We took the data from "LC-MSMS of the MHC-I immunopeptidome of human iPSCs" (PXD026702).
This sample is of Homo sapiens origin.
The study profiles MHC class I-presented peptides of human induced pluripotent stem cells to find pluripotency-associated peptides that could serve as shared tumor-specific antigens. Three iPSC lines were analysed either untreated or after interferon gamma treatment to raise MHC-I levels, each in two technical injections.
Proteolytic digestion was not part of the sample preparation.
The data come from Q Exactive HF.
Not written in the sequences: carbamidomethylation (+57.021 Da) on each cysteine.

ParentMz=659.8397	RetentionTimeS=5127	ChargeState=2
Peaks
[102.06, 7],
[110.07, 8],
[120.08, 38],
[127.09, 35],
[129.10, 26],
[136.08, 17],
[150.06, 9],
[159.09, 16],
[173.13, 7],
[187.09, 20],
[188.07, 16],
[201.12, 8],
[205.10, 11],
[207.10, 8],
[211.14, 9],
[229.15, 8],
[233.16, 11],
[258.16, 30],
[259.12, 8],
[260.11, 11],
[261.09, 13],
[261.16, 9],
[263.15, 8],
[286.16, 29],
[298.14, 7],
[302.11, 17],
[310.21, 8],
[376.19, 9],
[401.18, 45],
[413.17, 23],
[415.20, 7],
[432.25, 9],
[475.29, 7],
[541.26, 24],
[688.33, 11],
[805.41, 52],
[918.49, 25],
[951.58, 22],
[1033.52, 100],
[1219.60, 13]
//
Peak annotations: 102.06 is E immonium; 120.08 is F immonium; 159.09 is W immonium; 229.15 is y2-NH3; 233.16 is int LF-CO; 258.16 is a2; 261.16 is int LF; 286.16 is b2; 298.14 is int PEA; 302.11 is int WD; 376.19 is int DLF; 401.18 is b3; 413.17 is int PEAD; 415.20 is int WDL; 432.25 is y4; 541.26 is int PEADK; 805.41 is y7; 918.49 is y8; 1033.52 is y9; 1219.60 is y10
Plausible peptides:
- VWDLFPEADKV (confident, 99%)
Mods: none | Elemental formula: C63H91N13O18 | Monoisotopic mass: 1317.6605 Da | Mass error: +3.3 ppm | Matched intensity: 65% | Bonds covered: 5 of 10 | Observed mass: 1317.665 Da | Order not fixed by the main ion series: F5-E7, A8-V11